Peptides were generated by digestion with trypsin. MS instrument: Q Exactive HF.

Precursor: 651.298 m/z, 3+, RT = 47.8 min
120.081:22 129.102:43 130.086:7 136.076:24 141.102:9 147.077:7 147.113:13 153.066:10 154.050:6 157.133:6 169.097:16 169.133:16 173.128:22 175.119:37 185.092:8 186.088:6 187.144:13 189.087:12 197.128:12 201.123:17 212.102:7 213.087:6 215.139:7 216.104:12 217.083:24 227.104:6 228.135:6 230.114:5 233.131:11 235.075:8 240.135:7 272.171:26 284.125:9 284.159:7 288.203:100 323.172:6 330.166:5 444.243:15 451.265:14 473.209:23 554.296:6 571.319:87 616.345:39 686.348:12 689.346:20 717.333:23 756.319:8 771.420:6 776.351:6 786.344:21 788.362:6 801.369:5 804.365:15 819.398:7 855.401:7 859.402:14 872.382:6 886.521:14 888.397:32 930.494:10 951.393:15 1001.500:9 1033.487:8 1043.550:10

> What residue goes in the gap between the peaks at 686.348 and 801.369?
The step is 115.021; aspartate (D) has residue mass 115.027 and matches it.

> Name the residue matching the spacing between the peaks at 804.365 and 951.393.
The difference is 147.028, which corresponds to methionine (M) with oxidation, residue mass 147.035.

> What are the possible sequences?
NRDSPFSM(+15.99)ISDDPADIR, 0.99

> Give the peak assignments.
y1 175.119 | y2 288.203 | y5 571.319 | y6 686.348 | y7 801.369 | y8 888.397 | y9 1001.500 | b4 473.209 | b6 717.333 | b7 804.365 | b8 951.393 | y5-NH3 554.296 | b7-H2O 786.344 | int. PA-CO 141.102 | int. PA 169.097 | int. IS-CO 173.128 | int. SP 185.092 | int. IS 201.123 | int. DP 213.087 | int. SM(+15.99) 235.075 | int. DPA 284.125 | immonium F 120.081